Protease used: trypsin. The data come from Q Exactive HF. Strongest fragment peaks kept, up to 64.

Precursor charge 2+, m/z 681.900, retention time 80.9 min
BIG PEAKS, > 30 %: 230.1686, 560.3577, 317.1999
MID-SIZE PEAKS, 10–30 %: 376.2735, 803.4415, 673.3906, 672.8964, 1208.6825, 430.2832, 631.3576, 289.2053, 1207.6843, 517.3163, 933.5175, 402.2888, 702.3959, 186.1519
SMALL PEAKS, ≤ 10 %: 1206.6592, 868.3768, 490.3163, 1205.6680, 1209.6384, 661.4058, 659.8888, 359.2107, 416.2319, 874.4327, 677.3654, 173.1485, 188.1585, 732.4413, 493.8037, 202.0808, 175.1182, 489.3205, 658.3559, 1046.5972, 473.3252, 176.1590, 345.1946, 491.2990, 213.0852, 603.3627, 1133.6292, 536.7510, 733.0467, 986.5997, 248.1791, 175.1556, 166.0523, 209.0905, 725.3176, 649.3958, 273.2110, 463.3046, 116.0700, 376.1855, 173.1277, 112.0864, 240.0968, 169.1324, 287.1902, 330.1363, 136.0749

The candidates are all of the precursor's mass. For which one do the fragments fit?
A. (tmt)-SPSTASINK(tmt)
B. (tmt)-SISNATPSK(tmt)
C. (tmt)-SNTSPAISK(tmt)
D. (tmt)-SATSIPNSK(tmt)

(tmt)-SISNATPSK(tmt), option B. Ion matches (b and y): 4 for A, 13 for B, 4 for C and 4 for D.

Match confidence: almost certain
Interpreted peaks: y1 = 376.2735; y2 = 463.3046; y3 = 560.3577; y4 = 661.4058; y5 = 732.4413; y7 = 933.5175; y8 = 1046.5972; b1 = 317.1999; b2 = 430.2832; b3 = 517.3163; b4 = 631.3576; b5 = 702.3959; b6 = 803.4415; a1 = 289.2053; a2 = 402.2888; a3 = 489.3205; a4 = 603.3627; precursor-H2O^2+ = 672.8964; precursor-NH3^2+ = 673.3906; internal-SN = 202.0808; intact tag = 230.1686